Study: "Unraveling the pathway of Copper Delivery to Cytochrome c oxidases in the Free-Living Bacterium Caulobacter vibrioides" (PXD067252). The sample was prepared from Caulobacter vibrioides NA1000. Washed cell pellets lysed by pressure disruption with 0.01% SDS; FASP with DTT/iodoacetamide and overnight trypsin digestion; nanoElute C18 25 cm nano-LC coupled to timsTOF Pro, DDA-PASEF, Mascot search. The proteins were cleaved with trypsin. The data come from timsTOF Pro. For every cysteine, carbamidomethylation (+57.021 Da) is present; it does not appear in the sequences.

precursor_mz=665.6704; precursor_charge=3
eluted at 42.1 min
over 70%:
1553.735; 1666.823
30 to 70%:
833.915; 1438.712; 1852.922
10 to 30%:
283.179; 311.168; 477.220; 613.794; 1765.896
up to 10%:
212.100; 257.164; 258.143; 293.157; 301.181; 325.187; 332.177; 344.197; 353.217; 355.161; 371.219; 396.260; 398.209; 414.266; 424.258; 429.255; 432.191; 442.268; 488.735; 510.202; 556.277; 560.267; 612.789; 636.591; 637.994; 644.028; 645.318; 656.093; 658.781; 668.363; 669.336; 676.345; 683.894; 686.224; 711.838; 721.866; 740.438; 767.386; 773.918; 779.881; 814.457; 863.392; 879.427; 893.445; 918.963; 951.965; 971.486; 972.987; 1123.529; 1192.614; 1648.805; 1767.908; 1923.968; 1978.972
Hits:
1. AASVIDTLTFLRDDAACR - 0.99
Formula: C84H139N25O29S | Theoretical neutral mass: 1993.9891 Da | Order not fixed by the main ion series: R12-D14, A15-R18
Fragment ions: 212.10 b3-H2O | 258.14 internal ASV | 311.17 b4-H2O | 424.26 b5-H2O | 432.19 y7++ | 442.27 b5 | 477.22 y4 | 488.74 y8++ | 612.79 y10++ | 669.34 y11++ | 833.92 y14++ | 863.39 y7 | 1123.53 y9 | 1438.71 y12 | 1553.74 y13 | 1648.81 y14-H2O | 1666.82 y14 | 1765.90 y15 | 1852.92 y16 | 1923.97 y17